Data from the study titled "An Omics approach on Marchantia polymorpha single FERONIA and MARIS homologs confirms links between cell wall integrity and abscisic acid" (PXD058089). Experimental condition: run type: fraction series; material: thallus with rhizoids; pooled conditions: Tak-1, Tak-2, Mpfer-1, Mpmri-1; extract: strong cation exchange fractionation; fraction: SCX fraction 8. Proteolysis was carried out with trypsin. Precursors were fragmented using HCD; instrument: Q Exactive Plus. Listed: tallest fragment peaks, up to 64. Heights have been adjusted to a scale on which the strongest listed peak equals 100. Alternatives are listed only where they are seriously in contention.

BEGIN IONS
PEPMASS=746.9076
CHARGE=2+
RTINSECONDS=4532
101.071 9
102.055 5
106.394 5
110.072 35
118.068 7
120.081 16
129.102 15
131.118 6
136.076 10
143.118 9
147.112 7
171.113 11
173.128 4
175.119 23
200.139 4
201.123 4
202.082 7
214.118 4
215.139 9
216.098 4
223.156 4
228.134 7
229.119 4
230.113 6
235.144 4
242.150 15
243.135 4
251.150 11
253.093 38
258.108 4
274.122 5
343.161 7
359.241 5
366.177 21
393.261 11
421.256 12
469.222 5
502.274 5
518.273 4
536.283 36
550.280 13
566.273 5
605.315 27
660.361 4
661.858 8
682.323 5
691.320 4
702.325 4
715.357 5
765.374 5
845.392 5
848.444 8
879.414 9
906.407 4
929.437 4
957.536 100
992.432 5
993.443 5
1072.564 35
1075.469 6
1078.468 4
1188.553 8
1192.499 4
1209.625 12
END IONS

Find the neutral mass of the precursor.
The m/z less the proton mass (1.00728), all multiplied by 2, is 1491.801 Da.

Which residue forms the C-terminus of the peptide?
Arginine, i.e. R.

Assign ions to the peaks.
{"175.119": "y1 +R", "359.241": "y3 +AL", "957.536": "y9", "1072.564": "y10 +D", "1209.625": "y11 +H", "605.315": "y11^2+", "661.858": "y12^2+ +L", "171.113": "b2 +GI", "421.256": "b4 +LH", "536.283": "b5 +D", "518.273": "b5-H2O", "143.118": "a2", "393.261": "a4", "173.128": "int(IS-CO)", "201.123": "int(IS)", "223.156": "int(LH-CO)", "251.150": "int(LH)", "253.093": "int(HD)", "366.177": "int(LHD)", "102.055": "Imm-E", "110.072": "Imm-H"}

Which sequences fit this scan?
GILHDPISTAEALR
Posterior probability: 0.99